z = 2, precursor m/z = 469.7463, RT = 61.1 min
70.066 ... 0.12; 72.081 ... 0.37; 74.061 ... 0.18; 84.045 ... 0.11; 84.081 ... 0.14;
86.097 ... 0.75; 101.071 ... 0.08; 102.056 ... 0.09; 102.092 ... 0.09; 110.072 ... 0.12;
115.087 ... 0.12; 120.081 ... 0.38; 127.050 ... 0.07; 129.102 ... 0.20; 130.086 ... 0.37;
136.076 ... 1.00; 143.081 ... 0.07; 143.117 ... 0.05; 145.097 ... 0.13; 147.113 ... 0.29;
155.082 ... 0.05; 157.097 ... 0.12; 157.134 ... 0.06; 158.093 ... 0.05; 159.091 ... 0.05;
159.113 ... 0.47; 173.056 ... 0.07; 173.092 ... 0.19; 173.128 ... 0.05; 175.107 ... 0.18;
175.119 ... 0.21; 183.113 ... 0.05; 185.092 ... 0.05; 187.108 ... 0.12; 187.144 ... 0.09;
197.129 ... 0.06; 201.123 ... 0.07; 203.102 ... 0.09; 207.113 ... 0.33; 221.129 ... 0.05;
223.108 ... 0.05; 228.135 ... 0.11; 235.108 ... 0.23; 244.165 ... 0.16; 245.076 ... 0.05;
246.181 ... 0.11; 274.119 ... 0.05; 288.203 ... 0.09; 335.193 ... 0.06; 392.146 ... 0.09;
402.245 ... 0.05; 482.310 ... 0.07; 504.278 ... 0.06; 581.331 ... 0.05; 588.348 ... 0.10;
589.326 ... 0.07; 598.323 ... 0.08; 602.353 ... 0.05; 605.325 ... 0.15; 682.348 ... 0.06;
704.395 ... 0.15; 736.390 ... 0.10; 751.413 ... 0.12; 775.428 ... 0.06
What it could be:
1. TTFDEVVK, 95%
Explained intensity: 30%; Bond coverage: 4 of 7; From protein: Neprilysin-2 (nep-2, O44857); Residues: 154-161; Species: Caenorhabditis elegans; Neutral mass: 937.478 Da
Assigned peaks: 72.081 imm(V), 74.061 a1, 84.045 imm(E-H2O), 84.081 imm(K-NH3), 102.056 imm(E), 120.081 imm(F), 129.102 y1-H2O, 130.086 y1-NH3, 147.113 y1, 175.107 a2, 185.092 b2-H2O, 203.102 b2, 246.181 y2, 392.146 int(FDE), 589.326 y5, 736.390 y6

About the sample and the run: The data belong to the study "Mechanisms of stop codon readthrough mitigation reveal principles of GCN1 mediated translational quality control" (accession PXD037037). Organisms in this study: Caenorhabditis elegans and Homo sapiens. Protease: trypsin. Fragmentation was carried out by HCD, with Q Exactive HF as the instrument.